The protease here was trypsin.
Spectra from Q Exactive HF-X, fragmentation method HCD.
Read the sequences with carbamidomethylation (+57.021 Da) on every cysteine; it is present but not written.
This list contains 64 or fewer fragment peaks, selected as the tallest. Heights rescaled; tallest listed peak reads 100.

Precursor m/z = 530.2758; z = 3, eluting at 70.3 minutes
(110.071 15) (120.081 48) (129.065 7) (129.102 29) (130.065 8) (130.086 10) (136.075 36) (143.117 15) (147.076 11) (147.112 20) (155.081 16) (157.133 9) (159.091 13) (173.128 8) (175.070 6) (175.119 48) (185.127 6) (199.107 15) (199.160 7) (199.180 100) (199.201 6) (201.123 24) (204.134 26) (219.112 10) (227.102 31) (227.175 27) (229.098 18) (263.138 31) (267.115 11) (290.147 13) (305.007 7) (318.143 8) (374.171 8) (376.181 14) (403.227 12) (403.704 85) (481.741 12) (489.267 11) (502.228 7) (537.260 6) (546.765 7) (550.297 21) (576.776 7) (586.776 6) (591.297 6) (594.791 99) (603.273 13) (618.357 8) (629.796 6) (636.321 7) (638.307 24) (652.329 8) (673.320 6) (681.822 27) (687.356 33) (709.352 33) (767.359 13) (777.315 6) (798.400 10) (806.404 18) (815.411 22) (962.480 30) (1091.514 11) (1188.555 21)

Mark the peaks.
199.18 is a2 | 594.79 is y9 2+ | 175.12 is y1 | 120.08 is immonium F | 687.36 is y5 | 227.10 is internal PE | 962.48 is y7 | 227.18 is b2 | 681.82 is y11 2+ | 638.31 is y10 2+ | 201.12 is internal LS | 815.41 is y6 | 550.30 is y4 | 110.07 is immonium H | 199.11 is internal PE-CO | 290.15 is y2 | 403.23 is y3 | 481.74 is y7 2+ | 1091.51 is y8 | 147.08 is internal SS-CO | 173.13 is internal LS-CO | 374.17 is internal PEF | 502.23 is internal PEFQ | 175.07 is internal SS | 629.80 is y10-NH3 2+ | 537.26 is y8-H2O 2+

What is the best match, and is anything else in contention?
ILSSPEFQHFLDR [high]

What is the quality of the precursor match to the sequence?
With a calculated m/z of 530.2755, the error comes to +0.6 ppm.